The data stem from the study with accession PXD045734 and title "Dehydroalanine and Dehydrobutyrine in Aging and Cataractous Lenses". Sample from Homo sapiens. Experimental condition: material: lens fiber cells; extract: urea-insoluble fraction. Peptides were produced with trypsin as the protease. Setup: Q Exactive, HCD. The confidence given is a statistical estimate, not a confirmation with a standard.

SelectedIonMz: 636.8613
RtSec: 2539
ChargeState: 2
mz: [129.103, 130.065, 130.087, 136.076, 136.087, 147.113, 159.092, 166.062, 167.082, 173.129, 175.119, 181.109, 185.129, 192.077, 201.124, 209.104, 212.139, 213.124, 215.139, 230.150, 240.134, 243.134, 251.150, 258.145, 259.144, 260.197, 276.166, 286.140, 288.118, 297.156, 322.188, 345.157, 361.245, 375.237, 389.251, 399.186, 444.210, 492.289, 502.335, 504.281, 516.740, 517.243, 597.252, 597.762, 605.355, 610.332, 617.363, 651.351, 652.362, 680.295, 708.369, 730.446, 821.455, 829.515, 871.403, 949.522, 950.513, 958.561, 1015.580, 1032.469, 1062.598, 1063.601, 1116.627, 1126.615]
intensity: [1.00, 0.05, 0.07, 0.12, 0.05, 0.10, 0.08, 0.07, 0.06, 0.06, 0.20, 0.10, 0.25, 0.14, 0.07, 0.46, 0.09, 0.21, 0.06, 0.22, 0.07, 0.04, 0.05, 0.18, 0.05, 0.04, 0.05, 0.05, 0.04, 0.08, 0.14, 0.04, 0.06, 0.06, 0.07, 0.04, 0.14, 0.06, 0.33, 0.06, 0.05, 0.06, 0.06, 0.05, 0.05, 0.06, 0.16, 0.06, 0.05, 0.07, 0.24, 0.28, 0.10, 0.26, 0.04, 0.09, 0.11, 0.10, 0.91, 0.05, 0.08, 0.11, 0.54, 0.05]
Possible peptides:
* [Carbamidomethyl]-VTGEVLDILTR (85%)
* none of these (15%)
Modifications: carbamidomethylation on the N-terminus; Error: -0.4 ppm; Bonds covered: 10 of 10; From protein: Flotillin-1 (FLOT1, O75955); Residues: 393-403; Residues whose order the peaks leave open: none
Explained peaks: {"175.12": "y1 +R", "276.17": "y2 +T", "389.25": "y3 +L", "502.34": "y4 +I", "617.36": "y5 +D", "730.45": "y6 +L", "829.52": "y7 +V", "958.56": "y8 +E", "1015.58": "y9 +G", "1116.63": "y10 +T", "258.15": "b2 +[Carbamidomethyl]-VT", "444.21": "b4 +GE", "259.14": "y2-NH3", "240.13": "b2-H2O", "297.16": "b3-H2O", "129.10": "a1", "230.15": "a2", "215.14": "int. LT", "286.14": "int. GEV", "288.12": "int. TGE"}